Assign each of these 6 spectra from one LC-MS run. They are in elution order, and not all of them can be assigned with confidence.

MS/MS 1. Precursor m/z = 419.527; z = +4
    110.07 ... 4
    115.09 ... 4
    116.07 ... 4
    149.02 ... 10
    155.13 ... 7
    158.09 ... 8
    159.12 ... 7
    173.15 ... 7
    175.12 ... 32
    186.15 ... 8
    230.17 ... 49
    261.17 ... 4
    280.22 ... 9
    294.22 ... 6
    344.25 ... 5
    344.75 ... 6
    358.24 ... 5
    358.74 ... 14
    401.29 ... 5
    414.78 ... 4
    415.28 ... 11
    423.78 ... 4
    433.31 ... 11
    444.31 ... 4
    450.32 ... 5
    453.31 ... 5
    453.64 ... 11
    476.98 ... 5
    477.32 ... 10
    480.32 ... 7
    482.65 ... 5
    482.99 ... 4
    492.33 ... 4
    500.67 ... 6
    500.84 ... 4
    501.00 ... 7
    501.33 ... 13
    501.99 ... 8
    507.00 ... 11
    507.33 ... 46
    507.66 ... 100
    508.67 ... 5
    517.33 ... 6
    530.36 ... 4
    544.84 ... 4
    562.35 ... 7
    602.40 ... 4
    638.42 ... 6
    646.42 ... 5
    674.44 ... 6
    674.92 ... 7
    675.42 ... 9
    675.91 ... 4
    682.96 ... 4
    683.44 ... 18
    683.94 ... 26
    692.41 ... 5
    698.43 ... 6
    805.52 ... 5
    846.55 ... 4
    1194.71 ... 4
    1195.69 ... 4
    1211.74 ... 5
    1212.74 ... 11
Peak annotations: y1 (175.12), y6 (846.55), y6^2 (423.78), y7^2 (480.32), y8^2 (544.84), b1^2 (294.22), b2^2 (358.74), b3^2 (415.28), b5^2 (501.33), b6^3 (453.64), b7^3 (477.32), b8^3 (501.00), y1-NH3 (158.09), y6-H2O^2 (414.78), b5-H2O^2 (492.33), ATK[+229.1629] internal (530.36)
Ranking:
1. [+229.1629]-K[+229.1629]Q[+0.9840]LATK[+229.1629]AAR, probability 99%
Formula: C66[13C]12H138N17[15N]3O19
Bond coverage: 7 of 8

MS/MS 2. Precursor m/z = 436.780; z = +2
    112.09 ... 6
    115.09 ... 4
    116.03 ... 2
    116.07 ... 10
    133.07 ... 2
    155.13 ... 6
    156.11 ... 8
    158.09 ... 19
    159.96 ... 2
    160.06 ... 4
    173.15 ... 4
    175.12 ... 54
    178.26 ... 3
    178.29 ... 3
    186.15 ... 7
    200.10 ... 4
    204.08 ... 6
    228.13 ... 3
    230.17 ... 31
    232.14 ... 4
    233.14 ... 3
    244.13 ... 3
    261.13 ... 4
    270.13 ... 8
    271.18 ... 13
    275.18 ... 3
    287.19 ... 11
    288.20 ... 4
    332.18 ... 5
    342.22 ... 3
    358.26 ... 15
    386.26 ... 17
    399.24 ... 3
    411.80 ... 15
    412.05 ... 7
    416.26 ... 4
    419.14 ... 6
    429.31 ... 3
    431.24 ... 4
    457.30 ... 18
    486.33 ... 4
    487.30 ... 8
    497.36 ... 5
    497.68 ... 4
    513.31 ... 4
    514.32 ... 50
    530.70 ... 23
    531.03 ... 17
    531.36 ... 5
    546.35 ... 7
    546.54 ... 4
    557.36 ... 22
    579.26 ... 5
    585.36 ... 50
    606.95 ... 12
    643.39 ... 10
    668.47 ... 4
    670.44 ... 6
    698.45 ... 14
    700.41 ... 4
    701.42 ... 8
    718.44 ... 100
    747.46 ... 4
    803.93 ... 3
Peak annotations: y1 (175.12), y2 (288.20), y4 (416.26), y5 (487.30), b1 (287.19), b2 (386.26), b3 (457.30), b4 (514.32), b5 (585.36), b6 (698.45), y1-NH3 (158.09), y2-NH3 (271.18), y3-NH3 (342.22), y4-NH3 (399.24), a2 (358.26), a3 (429.31), a4 (486.33), a5 (557.36), AGA internal (200.10), VAG internal (228.13), imm R-NH3 (112.09), whole tag (230.17)
Ranking:
1. [+229.1629]-GVAGALR, probability 95%
Formula: C35[13C]4H70N11[15N]O10
Bond coverage: 6 of 6

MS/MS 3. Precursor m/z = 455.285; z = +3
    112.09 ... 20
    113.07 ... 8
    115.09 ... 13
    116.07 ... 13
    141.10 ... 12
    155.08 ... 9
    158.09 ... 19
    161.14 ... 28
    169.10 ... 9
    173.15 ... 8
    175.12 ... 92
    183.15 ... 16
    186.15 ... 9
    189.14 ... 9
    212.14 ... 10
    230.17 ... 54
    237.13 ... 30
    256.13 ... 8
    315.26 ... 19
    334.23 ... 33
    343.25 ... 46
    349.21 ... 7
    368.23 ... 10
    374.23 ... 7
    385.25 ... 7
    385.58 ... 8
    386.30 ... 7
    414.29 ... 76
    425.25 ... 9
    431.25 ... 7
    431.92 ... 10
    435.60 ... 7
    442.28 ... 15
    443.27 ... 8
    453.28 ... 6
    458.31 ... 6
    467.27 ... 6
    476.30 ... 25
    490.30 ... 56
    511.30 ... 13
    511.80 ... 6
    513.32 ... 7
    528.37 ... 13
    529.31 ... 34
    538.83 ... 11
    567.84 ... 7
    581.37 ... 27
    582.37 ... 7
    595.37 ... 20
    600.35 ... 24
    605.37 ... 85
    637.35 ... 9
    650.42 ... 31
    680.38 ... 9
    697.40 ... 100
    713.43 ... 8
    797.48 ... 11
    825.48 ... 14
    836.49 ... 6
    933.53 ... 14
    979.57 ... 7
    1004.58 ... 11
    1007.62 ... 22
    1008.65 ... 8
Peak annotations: y1 (175.12), y3 (385.25), y4 (442.28), y5 (529.31), y6 (600.35), y7 (697.40), y7^2 (349.21), y10^2 (511.30), b1 (343.25), b2 (414.29), b4^2 (334.23), b8 (979.57), b8^2 (490.30), b9^2 (538.83), b10^2 (595.37), y1-NH3 (158.09), y3-NH3 (368.23), y4-NH3 (425.25), y7-NH3 (680.38), y8-NH3 (836.49), y9-NH3 (933.53), y9-NH3^2 (467.27), y10-NH3 (1004.58), b4-NH3 (650.42), b5-NH3^2 (374.23), b7-NH3^2 (453.28), a1 (315.26), a2 (386.30), AP-CO internal (141.10), GP internal (155.08), AP internal (169.10), PAS internal (256.13), imm R-NH3 (112.09), whole tag (230.17)
Ranking:
1. [+229.1629]-IAPRPASGPIR, probability 99%
Formula: C58[13C]4H107N18[15N]O15
Bond coverage: 9 of 10

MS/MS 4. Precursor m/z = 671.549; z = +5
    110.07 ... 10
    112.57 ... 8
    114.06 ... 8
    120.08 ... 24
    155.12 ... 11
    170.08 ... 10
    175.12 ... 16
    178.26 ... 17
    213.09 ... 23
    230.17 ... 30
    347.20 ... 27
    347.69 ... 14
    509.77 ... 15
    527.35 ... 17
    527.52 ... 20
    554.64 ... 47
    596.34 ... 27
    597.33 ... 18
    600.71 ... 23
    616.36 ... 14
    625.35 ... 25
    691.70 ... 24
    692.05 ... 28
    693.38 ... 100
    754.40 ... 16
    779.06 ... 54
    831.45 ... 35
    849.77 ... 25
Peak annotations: y1 (175.12), y6 (596.34), y7 (693.38), y7^2 (347.20), y10^2 (509.77), b13^2 (831.45), b13^3 (554.64), b17^3 (691.70), b19^3 (779.06), b21^3 (849.77), PD internal (213.09), imm H (110.07), imm F (120.08), whole tag (230.17)
Ranking:
1. [+229.1629]-ELRPQGSARPQPDPNAEFDPDLPGGGLHR picked at isotope +1, probability 90%
Formula: C142[13C]4H227N44[15N]O46
Bond coverage: 7 of 28

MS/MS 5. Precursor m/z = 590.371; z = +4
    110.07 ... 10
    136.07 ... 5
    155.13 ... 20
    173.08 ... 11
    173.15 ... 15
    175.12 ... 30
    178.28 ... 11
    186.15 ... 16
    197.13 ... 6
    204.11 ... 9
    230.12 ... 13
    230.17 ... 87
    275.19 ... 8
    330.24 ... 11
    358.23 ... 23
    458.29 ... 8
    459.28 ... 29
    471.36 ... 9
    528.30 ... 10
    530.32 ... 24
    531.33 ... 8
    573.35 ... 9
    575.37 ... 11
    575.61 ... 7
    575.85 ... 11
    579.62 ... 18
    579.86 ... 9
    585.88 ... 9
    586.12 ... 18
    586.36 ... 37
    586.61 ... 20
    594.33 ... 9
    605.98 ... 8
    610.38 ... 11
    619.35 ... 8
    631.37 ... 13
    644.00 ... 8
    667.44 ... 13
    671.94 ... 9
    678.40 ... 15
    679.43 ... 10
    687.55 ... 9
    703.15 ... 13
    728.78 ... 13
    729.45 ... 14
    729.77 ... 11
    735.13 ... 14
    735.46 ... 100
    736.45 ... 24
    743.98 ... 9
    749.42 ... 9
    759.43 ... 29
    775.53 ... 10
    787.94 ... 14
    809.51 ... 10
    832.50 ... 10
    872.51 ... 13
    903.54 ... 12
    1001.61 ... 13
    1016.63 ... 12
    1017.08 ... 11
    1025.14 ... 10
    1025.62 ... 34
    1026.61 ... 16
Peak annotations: y1 (175.12), y4 (832.50), y5 (903.54), y6 (1016.63), y8^2 (743.98), y11^3 (610.38), b1 (358.23), b2 (459.28), b3 (530.32), b4 (631.37), b5 (759.43), b6 (872.51), b8^2 (671.94), b13^3 (728.78), y8-NH3^2 (735.46), a1 (330.24), prec-H2O^4 (585.88), prec-NH3^4 (586.12), imm H (110.07), imm Y (136.07), whole tag (230.17), prec-NH3^4 M+1 (586.36)
Ranking:
1. [+229.1629]-QTATQLLK[+229.1629]LAHK[+229.1629]YR, probability 99%
Formula: C99[13C]12H187N26[15N]3O26
Bond coverage: 10 of 13

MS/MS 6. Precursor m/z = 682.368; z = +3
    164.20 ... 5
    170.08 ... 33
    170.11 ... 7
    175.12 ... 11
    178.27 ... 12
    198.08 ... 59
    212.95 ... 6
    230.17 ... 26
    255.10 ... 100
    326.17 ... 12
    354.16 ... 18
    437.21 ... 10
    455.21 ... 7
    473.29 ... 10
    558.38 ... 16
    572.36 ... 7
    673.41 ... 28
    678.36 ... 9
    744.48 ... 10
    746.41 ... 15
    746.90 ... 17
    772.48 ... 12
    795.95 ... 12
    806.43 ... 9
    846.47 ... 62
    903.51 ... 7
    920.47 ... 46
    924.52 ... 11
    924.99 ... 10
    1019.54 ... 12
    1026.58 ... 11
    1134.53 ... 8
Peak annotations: y1 (175.12), y6 (806.43), y7 (920.47), y8 (1019.54), b7 (1026.58)
Ranking:
1. [+229.1629]-PGVTVK[+100.0160]DVNQQEFVR, probability 40%

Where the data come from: Species in the dataset: Homo sapiens and Rattus norvegicus. Proteolytic enzyme: Arg-C. Mass spectrometer Orbitrap Fusion Lumos, fragmentation HCD.